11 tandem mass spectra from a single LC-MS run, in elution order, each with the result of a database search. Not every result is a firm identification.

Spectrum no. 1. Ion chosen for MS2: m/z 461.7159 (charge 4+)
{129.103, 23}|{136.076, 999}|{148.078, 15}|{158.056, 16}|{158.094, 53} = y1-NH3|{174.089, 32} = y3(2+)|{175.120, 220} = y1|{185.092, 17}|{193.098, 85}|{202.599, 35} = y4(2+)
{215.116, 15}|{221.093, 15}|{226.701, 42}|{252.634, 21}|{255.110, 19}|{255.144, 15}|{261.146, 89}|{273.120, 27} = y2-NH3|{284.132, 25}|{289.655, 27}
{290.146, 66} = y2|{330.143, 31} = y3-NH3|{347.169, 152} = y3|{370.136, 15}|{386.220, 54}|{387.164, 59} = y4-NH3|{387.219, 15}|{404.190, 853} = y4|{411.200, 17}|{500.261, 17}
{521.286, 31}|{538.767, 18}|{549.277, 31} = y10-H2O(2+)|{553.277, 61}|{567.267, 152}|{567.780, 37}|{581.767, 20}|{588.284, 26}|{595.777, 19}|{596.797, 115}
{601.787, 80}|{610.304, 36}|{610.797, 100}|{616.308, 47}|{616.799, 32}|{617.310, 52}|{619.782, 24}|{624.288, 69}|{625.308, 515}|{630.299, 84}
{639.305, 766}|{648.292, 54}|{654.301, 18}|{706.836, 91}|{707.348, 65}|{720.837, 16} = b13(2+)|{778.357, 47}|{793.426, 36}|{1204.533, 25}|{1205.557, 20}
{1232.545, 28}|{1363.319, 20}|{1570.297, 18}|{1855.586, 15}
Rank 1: EMDAQGPKQMNIPGGDR
Confidence in the match: 80%
Measured neutral mass: 1842.834 Da

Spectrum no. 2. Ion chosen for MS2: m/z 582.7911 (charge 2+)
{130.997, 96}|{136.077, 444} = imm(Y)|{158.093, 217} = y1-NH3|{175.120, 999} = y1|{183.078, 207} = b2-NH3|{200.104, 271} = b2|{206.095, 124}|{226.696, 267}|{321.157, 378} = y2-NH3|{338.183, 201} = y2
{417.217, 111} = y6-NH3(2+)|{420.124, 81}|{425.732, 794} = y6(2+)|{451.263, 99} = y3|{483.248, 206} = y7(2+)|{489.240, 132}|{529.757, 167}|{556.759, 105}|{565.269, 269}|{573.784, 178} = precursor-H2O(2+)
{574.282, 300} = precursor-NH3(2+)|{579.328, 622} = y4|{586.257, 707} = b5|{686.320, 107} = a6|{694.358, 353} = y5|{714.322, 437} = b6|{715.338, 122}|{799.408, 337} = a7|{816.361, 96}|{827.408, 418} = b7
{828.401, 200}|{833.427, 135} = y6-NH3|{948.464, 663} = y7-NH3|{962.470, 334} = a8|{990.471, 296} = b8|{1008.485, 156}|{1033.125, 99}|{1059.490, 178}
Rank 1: AQDRDQIYR
Confidence in the match: 99%
Matched intensity: 81%
Bond coverage: 7 of 8
Source protein: Transformer-2 protein homolog beta (TRA2B, P62995)
Organism: Homo sapiens
Measured neutral mass: 1163.568 Da
Specificity: one end was not made by the enzyme
Order taken from the database: A1-Q2

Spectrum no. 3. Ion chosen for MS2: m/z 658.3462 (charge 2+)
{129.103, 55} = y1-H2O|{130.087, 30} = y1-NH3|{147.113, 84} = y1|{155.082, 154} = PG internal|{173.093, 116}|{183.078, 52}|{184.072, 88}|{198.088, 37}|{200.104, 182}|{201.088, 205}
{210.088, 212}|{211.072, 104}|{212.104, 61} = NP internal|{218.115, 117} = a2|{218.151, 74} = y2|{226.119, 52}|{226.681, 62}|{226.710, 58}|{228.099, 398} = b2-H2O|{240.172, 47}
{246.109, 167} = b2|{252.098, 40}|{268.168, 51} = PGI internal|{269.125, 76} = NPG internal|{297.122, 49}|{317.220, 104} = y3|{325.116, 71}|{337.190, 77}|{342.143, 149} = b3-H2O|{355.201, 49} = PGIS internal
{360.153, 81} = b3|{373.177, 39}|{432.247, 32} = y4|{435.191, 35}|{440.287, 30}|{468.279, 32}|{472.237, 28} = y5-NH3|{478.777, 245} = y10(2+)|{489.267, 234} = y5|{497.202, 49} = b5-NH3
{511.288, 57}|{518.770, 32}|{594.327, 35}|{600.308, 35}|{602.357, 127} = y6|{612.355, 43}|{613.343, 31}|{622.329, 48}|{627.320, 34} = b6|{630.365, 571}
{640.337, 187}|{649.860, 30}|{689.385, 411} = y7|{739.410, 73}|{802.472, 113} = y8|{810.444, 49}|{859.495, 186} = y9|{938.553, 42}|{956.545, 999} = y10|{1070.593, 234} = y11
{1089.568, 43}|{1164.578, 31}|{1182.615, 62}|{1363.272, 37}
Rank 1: (cam)-STNPGISIGDVAK
Confidence in the match: 65%
Measured neutral mass: 1314.678 Da

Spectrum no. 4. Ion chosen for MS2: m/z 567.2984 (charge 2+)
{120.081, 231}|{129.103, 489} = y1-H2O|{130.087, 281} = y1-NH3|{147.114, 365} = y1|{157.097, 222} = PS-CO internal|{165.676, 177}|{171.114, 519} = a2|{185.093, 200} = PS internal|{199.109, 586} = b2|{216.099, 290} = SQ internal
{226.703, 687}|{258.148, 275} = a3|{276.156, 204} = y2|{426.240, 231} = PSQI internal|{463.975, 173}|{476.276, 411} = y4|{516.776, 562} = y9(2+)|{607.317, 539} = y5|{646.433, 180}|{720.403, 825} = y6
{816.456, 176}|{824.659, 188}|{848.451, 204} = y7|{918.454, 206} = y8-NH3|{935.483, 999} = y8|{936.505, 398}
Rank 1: TPSQIMSLEK
Confidence in the match: 99%
Matched intensity: 77%
Bond coverage: 8 of 9
Source protein: Transcription factor A, mitochondrial (TFAM, Q00059)
Organism: Homo sapiens
Measured neutral mass: 1132.582 Da
Specificity: one end was not made by the enzyme
Order taken from the database: S7-L8

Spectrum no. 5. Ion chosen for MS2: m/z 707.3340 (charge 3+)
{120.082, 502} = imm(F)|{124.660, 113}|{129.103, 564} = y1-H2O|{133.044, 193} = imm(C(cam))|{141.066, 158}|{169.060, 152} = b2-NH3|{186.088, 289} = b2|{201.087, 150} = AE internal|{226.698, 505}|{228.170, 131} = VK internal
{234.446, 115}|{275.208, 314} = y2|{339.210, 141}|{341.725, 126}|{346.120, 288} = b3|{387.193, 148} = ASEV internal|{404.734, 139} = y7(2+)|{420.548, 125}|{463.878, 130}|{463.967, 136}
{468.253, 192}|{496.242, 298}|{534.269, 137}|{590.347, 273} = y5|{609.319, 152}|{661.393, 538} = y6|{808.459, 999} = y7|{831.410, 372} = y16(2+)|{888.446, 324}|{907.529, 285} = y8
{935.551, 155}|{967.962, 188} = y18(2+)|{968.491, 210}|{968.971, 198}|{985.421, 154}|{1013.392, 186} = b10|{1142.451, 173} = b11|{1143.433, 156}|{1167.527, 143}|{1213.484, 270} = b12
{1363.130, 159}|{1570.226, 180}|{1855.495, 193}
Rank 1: ANC(cam)IDSTASAEAVFASEVKK, carrying a sodium ion in place of a proton (+21.982 Da) at an undetermined site
Confidence in the match: 90%
Source protein: rRNA 2'-O-methyltransferase fibrillarin (FBL, P22087)
Organism: Homo sapiens
Measured neutral mass: 2118.980 Da

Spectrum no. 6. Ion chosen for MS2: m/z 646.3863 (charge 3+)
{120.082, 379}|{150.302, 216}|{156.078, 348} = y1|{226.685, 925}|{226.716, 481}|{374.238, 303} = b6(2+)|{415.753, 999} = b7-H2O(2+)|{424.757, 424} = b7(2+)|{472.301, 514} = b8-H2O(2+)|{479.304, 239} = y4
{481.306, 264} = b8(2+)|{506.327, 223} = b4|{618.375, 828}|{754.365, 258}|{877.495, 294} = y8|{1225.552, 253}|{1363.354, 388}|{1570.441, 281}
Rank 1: RLVHLQTLVLNGNPLLH
Confidence in the match: 90%
Matched intensity: 47%
Bond coverage: 7 of 16
Source protein: Protein flightless-1 homolog (FLII, Q13045)
Organism: Homo sapiens
Measured neutral mass: 1936.137 Da
Specificity: one end was not made by the enzyme
Order taken from the database: R1-H4, L5-Q6, L10-N13, P14-L16

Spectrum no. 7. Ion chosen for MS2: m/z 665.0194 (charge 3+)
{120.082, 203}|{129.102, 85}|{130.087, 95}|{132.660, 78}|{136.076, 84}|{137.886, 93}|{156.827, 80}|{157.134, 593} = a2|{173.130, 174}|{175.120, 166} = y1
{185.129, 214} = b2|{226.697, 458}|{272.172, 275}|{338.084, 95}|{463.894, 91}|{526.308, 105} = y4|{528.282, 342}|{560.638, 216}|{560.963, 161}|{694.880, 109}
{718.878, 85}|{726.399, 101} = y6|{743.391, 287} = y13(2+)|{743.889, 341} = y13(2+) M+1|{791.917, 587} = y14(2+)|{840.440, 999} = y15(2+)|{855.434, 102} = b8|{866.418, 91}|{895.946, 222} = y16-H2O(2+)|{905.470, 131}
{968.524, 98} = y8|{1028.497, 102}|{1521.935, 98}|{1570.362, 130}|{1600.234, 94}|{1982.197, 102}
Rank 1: AIEPPPLDAVIEAEHTLR with a sodium ion in place of a proton (+21.982 Da) (unlocalised)
Confidence in the match: 90%
Source protein: ATP-dependent RNA helicase A (DHX9, Q08211)
Organism: Homo sapiens
Measured neutral mass: 1992.036 Da

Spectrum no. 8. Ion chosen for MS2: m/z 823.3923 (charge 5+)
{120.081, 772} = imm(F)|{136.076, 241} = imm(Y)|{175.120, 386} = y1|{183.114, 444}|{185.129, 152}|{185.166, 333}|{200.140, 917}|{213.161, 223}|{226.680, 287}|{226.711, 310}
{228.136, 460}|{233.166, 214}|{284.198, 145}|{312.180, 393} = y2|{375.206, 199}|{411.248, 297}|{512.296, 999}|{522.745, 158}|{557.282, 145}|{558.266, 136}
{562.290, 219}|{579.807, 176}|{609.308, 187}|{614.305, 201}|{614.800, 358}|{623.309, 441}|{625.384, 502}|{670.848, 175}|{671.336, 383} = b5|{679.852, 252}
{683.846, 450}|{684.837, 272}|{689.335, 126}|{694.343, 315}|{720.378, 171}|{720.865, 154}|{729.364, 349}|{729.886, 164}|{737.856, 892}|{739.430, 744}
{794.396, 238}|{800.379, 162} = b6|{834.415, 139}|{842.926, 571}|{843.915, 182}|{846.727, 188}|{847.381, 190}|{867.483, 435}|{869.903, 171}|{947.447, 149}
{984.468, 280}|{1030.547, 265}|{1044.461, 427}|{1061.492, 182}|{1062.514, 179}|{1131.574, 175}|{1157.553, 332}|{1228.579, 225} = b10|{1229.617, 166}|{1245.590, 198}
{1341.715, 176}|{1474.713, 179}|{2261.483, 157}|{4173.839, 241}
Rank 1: YRFFGEDAEIAARELNIYC(cam)HLDHNFM(ox)TASIPTHR picked at isotope +2
Confidence in the match: 40%
Alternative assignments: YRFFGEDAEIAARELN(deam)IYC(cam)HLDHNFM(ox)TASIPTHR picked at isotope +1, probability 10%; YRFFGEDAEIAARELNIYC(cam)HLDHN(deam)FM(ox)TASIPTHR picked at isotope +1, probability 5%
A deamidated peptide is hard to tell from a heavier isotope of the unmodified one.
Measured neutral mass: 4111.925 Da (M+2 peak)

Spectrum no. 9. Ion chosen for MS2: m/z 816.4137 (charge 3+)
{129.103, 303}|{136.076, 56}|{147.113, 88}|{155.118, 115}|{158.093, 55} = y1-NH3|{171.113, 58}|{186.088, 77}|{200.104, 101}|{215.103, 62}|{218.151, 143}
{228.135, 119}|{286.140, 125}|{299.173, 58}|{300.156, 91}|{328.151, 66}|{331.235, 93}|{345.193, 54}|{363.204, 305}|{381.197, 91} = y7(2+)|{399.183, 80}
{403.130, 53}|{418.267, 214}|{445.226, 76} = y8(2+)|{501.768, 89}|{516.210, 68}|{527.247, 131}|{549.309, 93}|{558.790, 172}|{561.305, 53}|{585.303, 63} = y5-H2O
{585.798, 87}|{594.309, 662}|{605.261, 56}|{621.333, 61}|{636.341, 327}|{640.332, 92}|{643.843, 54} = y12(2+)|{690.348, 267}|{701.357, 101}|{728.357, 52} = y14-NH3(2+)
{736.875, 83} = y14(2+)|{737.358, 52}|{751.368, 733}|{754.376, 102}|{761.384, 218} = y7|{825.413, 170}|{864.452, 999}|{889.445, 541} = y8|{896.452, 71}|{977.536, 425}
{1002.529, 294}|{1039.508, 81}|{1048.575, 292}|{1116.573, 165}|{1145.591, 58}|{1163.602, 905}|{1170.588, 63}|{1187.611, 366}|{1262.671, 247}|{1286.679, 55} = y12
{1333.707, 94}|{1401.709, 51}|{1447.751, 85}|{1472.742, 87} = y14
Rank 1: KATVDM(ox)LQAEGGRIAQSAELADR picked at isotope +1
Confidence in the match: 20%
Alternative assignments: KATVDM(ox)LQ(deam)AEGGRIAQSAELADR, probability 5%
A deamidated peptide is hard to tell from a heavier isotope of the unmodified one.
Measured neutral mass: 2446.219 Da (M+1 peak)

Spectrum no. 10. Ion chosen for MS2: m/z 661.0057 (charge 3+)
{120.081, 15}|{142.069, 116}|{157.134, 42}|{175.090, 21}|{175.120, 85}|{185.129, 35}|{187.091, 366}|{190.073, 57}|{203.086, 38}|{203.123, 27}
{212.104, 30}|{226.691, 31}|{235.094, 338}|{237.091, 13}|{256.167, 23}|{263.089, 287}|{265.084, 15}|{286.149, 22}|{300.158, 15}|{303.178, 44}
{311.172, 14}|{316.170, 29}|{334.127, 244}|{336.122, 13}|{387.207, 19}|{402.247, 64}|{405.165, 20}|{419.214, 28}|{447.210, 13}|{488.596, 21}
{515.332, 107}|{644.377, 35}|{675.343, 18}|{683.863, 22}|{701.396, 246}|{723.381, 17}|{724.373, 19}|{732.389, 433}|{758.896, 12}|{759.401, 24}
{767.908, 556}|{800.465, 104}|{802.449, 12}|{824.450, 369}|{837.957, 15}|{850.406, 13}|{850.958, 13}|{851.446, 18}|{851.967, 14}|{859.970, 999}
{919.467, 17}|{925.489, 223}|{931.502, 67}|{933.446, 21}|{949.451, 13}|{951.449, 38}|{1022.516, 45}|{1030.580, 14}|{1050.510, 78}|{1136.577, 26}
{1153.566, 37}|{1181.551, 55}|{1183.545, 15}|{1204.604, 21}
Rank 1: no peptide assigned
Measured neutral mass: 1979.995 Da

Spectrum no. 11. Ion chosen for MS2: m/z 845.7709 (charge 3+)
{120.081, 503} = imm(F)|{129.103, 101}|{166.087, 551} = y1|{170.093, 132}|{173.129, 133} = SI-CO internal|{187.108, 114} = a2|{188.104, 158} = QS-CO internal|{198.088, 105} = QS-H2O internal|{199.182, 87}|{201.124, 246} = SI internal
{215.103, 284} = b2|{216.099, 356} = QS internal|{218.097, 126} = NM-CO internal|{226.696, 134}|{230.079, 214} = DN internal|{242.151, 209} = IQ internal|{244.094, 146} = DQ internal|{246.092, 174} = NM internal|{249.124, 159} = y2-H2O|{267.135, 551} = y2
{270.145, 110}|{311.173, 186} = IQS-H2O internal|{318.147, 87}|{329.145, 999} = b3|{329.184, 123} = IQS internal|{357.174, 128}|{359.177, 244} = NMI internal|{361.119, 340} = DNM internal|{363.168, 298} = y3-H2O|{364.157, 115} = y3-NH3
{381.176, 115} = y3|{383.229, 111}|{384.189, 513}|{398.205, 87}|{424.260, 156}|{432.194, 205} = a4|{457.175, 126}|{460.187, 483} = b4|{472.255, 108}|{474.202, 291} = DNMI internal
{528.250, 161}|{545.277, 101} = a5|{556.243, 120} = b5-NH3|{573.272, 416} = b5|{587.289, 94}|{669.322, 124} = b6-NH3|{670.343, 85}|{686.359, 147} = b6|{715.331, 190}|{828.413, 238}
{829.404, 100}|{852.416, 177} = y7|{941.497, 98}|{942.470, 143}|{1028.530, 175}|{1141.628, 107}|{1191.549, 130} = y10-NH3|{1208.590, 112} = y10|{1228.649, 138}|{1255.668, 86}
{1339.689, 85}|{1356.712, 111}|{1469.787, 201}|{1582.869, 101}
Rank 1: VDNMIIQSISLLDQLDKDINTF
Confidence in the match: 90%
Matched intensity: 69%
Bond coverage: 10 of 21
Source protein: Nucleolar protein 56 (NOP56, O00567)
Organism: Homo sapiens
Measured neutral mass: 2534.291 Da
Specificity: one end was not made by the enzyme
Order taken from the database: V1-D2, Q7-L12, D13-L15, D16-I19

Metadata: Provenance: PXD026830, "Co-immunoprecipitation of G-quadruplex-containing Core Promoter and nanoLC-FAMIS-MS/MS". The sample was obtained from Homo sapiens. Conditions of this sample: strain: HEK293T; material: nuclear extract; extract: pull-down with biotinylated G4-containing core promoter DNA; treatment: vehicle (DMSO). The protease used was trypsin. Note that the data were acquired on Orbitrap Exploris 480 with HCD fragmentation.